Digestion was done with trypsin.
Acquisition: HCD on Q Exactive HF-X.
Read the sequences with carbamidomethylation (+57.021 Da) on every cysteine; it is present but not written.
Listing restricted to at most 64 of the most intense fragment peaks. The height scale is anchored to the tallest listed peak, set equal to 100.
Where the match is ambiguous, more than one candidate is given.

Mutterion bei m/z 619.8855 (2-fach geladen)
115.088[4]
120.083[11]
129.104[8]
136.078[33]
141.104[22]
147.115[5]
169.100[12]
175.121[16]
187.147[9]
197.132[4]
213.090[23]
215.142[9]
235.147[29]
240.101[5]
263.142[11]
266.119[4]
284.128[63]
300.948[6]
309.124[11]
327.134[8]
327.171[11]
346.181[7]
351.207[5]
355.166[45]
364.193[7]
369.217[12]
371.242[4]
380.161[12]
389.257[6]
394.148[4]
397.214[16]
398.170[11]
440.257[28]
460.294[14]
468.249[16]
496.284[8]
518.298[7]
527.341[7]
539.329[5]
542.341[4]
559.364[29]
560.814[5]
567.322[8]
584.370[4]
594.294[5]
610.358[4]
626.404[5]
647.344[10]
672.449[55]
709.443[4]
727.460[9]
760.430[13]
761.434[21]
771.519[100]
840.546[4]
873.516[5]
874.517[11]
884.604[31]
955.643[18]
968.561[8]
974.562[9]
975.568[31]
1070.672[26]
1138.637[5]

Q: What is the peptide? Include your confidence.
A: APDAIVIVATIR, 0.99

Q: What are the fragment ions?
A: 141.10 [a2], 169.10 [b2], 175.12 [y1], 187.15 [TI-28 internal], 197.13 [TI-18 internal], 213.09 [PD internal], 215.14 [TI internal], 266.12 [b3-18], 284.13 [b3], 327.17 [a4], 355.17 [b4], 371.24 [y3-18], 389.26 [y3], 397.21 [PDAI internal], 440.26 [a5], 460.29 [y4], 468.25 [b5], 496.28 [PDAIV internal], 539.33 [a6], 542.34 [y5-17], 559.36 [y5], 567.32 [b6], 584.37 [y11^2], 672.45 [y6], 771.52 [y7], 884.60 [y8], 955.64 [y9], 1070.67 [y10]
Probable co-eluting peptide: VYTLLELTER (2+), giving 263.14 [b2], 364.19 [b3], 518.30 [y4], 647.34 [y5], 760.43 [y6], 873.52 [y7], 974.56 [y8]